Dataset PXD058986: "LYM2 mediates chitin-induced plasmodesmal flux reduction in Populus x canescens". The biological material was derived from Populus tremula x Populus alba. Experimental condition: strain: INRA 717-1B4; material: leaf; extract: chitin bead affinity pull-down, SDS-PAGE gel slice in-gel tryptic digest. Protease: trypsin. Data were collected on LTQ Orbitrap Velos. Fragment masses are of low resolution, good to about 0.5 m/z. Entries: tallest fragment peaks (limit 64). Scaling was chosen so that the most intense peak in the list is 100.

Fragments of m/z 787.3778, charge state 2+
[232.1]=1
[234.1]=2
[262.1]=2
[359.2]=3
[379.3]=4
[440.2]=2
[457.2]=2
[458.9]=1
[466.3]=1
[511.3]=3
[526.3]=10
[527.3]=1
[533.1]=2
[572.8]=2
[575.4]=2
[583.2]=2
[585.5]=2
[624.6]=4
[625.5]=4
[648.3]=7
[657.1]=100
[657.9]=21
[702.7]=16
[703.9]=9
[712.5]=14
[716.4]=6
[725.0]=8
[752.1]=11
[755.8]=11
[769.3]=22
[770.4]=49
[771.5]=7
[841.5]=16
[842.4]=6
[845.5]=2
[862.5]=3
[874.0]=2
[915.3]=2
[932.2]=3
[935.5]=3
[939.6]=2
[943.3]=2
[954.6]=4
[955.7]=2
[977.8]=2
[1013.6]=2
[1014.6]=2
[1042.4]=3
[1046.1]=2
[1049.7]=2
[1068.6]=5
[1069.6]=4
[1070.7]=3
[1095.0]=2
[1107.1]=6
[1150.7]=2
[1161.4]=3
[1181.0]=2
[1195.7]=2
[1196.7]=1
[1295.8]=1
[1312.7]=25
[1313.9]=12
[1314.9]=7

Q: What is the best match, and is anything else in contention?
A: NFPFNLESVM[Oxidation]FGR
Estimated confidence: confident
Lower-ranked matches: none found

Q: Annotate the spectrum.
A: 262.1 b2; 359.2 b3; 379.3 y3; 526.3 y4; 527.3 y4 iso1; 657.1 y11(2+); 712.5 y6; 716.4 b6-17; 841.5 y7; 842.4 y7 iso1; 845.5 b7-17; 862.5 b7; 954.6 y8; 955.7 y8 iso1; 1068.6 y9; 1069.6 y9 iso1; 1195.7 b10; 1196.7 b10 iso1; 1312.7 y11; 1313.9 y11 iso1

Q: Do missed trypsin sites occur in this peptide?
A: No, none.

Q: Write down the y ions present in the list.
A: y3, y4, y6, y7, y8, y9 and y11.

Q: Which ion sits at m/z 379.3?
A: The ion y3 gives the peak at m/z 379.3; it corresponds to the last 3 residues (FGR), charge 1+.